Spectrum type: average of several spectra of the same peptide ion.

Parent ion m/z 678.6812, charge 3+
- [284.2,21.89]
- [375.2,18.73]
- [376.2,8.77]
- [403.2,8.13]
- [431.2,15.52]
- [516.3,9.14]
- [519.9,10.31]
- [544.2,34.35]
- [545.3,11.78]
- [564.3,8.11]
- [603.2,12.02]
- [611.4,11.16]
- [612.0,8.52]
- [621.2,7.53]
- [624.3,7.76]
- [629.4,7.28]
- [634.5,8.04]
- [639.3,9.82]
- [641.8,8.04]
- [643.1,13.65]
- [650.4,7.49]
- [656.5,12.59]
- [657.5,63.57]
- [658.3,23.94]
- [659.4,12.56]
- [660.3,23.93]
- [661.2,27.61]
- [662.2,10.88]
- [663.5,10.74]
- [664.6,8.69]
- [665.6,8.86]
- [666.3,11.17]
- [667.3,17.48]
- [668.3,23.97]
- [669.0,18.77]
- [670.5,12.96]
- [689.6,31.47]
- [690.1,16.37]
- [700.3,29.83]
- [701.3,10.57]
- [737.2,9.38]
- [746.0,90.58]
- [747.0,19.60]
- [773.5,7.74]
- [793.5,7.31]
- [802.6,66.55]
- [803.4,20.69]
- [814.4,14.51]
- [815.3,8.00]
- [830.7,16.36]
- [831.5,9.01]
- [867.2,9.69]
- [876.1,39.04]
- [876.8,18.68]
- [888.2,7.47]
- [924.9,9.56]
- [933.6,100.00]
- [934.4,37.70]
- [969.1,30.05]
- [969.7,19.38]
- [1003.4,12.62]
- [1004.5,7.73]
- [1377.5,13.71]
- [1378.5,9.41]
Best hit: PADFLIPIESHNPIDNNK
Conf.: 0.99
Mods: none | Molecular formula: C91H140N24O29 | Bonds covered: 11 of 17 | Protein match: Glucose-6-phosphate isomerase (pgi1, P78917) | Organism: Schizosaccharomyces pombe
Ion assignments:
m/z 375.2: y3
m/z 603.2: y5
m/z 700.3: y6
m/z 814.4: y7
m/z 519.9: y9++
m/z 1377.5: y12
m/z 689.6: y12++
m/z 746.0: y13++
m/z 802.6: y14++
m/z 876.1: y15++
m/z 933.6: y16++
m/z 969.1: y17++
m/z 284.2: b3
m/z 431.2: b4
m/z 544.2: b5
m/z 657.5: b6
m/z 668.3: b12++
m/z 830.7: b15++
m/z 793.5: y14-H2O++
m/z 639.3: b6-H2O
m/z 403.2: a4
m/z 516.3: a5
m/z 629.4: a6
m/z 545.3: b5 iso1
m/z 701.3: y6 iso1
m/z 815.3: y7 iso1
m/z 1378.5: y12 iso1

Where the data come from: Sample species: Schizosaccharomyces pombe. Fragmentation was carried out by CID. Low-resolution MS/MS; allow 0.5 m/z on fragment masses.